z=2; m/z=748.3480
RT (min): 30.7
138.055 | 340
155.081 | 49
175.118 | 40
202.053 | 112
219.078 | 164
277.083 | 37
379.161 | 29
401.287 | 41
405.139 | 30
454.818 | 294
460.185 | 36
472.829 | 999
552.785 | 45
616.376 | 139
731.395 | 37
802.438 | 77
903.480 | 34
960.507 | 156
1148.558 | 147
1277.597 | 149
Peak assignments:
| m/z | ion |
|---|---|
| 175.118 | y1 |
| 401.287 | y3 |
| 616.376 | y5 |
| 731.395 | y6 |
| 802.438 | y7 |
| 903.480 | y8 |
| 960.507 | y9 |
| 1148.558 | y11 |
| 1277.597 | y12 |
| 219.078 | b2 |
| 405.139 | b4 |
| 155.081 | b2-CH4SO |
Best hit: AM[Oxidation]EGMGTADNTLIR - confident, 99%
Mods: oxidation on M2; Neutral mass: 1494.681 Da; Order not fixed by the main ion series: A1-M2, N10-T11

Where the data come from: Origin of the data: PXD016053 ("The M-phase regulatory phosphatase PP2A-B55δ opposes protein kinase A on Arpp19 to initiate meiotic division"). Species of origin: Xenopus laevis. The study asks which phosphatase dephosphorylates Arpp19 at serine 109 to release Xenopus oocytes from prophase arrest in response to progesterone, and identifies PP2A-B55δ. Proteomic analysis by LC-MS/MS was used in support of this work. The proteins were cleaved with trypsin. The peptides were measured on Q Exactive Plus.